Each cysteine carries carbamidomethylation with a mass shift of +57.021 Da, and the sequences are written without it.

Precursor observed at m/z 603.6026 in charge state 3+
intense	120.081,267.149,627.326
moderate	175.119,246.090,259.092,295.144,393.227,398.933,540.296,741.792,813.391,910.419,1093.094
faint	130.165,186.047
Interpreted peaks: 175.119 y1+ +R | 393.227 y3+ +FA | 540.296 y4+ +F | 627.326 y5+ +S | 813.391 y7+ +GE | 295.144 b2+ +FF | 910.419 y8-NH3+ | 267.149 a2+ | 246.090 internal-MN | 120.081 imm. F
Matches:
* FFEPTEMNGESFFAR (prob. 0.90)
Modifications: none; Calculated monoisotopic mass: 1807.7876 Da; Share of listed intensity explained: 83%; Measured neutral mass: 1807.786 Da

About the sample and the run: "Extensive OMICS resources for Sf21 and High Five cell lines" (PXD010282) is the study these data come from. The study covers Spodoptera frugiperda and Trichoplusia ni. Recorded for this sample: strain: High Five; material: cells; extract: tryptic peptides, high pH reversed-phase prefractionated; method: MaxQuant Andromeda peak list, HCD FTMS. The enzyme used for digestion was trypsin. Charge deconvolution was applied to those fragments whose charge was readable.